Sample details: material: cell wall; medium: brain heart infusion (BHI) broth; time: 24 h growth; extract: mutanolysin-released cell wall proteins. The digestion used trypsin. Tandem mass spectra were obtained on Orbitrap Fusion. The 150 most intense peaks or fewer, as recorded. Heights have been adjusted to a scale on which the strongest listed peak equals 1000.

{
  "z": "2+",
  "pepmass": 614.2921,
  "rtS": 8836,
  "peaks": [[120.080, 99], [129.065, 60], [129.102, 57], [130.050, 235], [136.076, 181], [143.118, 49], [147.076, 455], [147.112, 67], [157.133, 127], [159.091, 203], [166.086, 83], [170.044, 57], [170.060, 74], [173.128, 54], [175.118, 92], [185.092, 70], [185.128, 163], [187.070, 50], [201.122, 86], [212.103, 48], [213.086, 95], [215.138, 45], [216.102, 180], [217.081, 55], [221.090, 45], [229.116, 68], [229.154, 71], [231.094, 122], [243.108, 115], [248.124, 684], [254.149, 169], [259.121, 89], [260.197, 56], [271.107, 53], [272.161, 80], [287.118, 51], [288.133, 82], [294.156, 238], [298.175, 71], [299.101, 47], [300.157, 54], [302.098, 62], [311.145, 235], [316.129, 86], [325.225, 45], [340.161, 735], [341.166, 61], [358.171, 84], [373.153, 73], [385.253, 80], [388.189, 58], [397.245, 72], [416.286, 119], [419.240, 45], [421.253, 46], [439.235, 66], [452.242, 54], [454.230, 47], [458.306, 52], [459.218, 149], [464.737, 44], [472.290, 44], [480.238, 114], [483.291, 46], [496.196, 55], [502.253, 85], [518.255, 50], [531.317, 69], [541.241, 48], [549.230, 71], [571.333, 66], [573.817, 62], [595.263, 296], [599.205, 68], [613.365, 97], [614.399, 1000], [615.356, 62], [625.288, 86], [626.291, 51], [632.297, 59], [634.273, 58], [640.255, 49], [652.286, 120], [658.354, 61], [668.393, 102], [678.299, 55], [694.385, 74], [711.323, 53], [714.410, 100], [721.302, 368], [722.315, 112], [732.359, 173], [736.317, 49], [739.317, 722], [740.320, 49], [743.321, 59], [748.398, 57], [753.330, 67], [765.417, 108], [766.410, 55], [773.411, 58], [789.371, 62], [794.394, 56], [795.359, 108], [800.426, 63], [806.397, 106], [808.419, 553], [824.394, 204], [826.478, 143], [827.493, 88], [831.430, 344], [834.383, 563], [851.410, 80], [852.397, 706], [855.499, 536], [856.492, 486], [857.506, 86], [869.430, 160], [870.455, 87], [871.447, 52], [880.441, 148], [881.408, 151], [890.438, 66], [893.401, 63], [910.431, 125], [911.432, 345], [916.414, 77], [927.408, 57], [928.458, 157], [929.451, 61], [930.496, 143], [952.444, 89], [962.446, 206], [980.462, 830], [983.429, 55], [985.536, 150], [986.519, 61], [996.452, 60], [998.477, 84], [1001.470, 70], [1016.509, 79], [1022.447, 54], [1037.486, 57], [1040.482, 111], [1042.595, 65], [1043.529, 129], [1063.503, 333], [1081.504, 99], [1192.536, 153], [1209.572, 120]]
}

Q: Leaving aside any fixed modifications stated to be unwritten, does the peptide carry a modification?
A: No modification to report.

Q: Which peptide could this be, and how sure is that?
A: VGHWDGSLQTQ (prob. 0.99)

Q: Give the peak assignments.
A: y(1)+ = 147.076, y(2)+ = 248.124, b(3)+ = 294.156, b(4)+ = 480.238, b(5)+ = 595.263, b(6)+ = 652.286, b(7)+ = 739.317, b(8)+ = 852.397, b(9)+ = 980.462, b(10)+ = 1081.504, y(1)-H2O+ = 129.065, y(1)-NH3+ = 130.050, y(2)-NH3+ = 231.094, y(3)-H2O+ = 358.171, y(8)-H2O+ = 916.414, b(6)-H2O+ = 634.273, b(7)-H2O+ = 721.302, b(8)-H2O+ = 834.383, b(9)-H2O+ = 962.446, b(10)-H2O+ = 1063.503, a(2)+ = 129.102, a(4)+ = 452.242, a(7)+ = 711.323, GHWD internal = 496.196, imm W = 159.091, b(7)+ 13C = 740.320

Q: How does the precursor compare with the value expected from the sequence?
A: The calculated value is m/z 614.2913, and the resulting error is +1.3 ppm.

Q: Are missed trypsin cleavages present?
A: No, none.